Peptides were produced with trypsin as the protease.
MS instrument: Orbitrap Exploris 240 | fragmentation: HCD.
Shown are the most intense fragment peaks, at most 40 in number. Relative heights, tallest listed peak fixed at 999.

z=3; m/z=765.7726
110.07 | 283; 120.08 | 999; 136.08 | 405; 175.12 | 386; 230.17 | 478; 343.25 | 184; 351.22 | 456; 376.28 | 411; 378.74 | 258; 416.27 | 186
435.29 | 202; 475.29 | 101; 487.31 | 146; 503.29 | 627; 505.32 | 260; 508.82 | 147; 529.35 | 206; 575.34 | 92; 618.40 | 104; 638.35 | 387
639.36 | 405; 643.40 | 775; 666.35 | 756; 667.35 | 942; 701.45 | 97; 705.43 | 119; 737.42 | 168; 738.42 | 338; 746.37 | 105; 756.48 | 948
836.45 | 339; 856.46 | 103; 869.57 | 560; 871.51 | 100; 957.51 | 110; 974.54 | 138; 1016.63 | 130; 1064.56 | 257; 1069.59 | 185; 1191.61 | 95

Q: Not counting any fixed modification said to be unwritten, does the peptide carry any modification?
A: Yes: a TMT 6/10/11-plex tag on the N-terminus.

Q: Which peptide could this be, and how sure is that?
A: (+229.16)-SVINLLFAAYTGDVSALRR 99%

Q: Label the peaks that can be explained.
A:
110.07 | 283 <?>; 120.08 | 999 <imm(F)>; 136.08 | 405 <imm(Y)>; 175.12 | 386 <y1>; 230.17 | 478 <intact tag>; 343.25 | 184 <?>; 351.22 | 456 <y6^2>; 376.28 | 411 <?>; 378.74 | 258 <?>; 416.27 | 186 <b2>
435.29 | 202 <?>; 475.29 | 101 <?>; 487.31 | 146 <?>; 503.29 | 627 <?>; 505.32 | 260 <?>; 508.82 | 147 <?>; 529.35 | 206 <b3>; 575.34 | 92 <?>; 618.40 | 104 <?>; 638.35 | 387 <?>
639.36 | 405 <?>; 643.40 | 775 <b4>; 666.35 | 756 <?>; 667.35 | 942 <?>; 701.45 | 97 <y6>; 705.43 | 119 <?>; 737.42 | 168 <?>; 738.42 | 338 <?>; 746.37 | 105 <?>; 756.48 | 948 <b5>
836.45 | 339 <?>; 856.46 | 103 <y8-NH3>; 869.57 | 560 <b6>; 871.51 | 100 <?>; 957.51 | 110 <y9-NH3>; 974.54 | 138 <y9>; 1016.63 | 130 <b7>; 1064.56 | 257 <?>; 1069.59 | 185 <?>; 1191.61 | 95 <y11-NH3>

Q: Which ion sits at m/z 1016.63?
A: m/z 1016.63 is identified as b7, representing the first 7 residues (SVINLLF), charge 1+.

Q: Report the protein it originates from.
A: Glutaminase kidney isoform, mitochondrial (Gls, D3Z7P3), residues 558 to 576.

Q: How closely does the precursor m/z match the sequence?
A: +0.4 ppm, based on a calculated m/z of 765.7723.

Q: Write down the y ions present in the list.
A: y1, y6 and y9.